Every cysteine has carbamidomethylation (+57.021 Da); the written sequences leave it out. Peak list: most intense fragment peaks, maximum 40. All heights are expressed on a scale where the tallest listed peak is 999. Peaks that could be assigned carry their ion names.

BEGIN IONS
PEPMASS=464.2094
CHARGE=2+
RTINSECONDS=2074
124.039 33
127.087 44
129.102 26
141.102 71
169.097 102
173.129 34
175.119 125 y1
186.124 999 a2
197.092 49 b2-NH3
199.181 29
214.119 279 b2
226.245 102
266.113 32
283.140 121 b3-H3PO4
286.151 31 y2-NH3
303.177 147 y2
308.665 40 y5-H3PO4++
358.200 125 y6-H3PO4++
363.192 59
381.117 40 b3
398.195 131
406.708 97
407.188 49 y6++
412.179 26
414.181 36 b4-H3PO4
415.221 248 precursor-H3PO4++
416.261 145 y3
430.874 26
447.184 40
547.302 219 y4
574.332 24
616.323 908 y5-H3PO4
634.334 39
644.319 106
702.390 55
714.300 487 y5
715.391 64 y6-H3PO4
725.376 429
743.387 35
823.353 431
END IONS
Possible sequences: {"NVS[Phospho]MIQR": "very strong"}
Modifications: phosphorylation on S3 | Theoretical neutral mass: 926.4045 Da | Share of listed intensity explained: 68% | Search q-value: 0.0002 | Observed mass: 926.404 Da

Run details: Organism(s): Arabidopsis thaliana. Sample conditions: strain: Col-0; genotype: wild type; material: shoot; treatment: abscisic acid (ABA); dose: 50 µM; time: 90 min; extract: phosphopeptide enrichment (HAMMOC). Digestion of the proteins employed trypsin. Spectra were acquired by HCD fragmentation; the instrument was Q Exactive.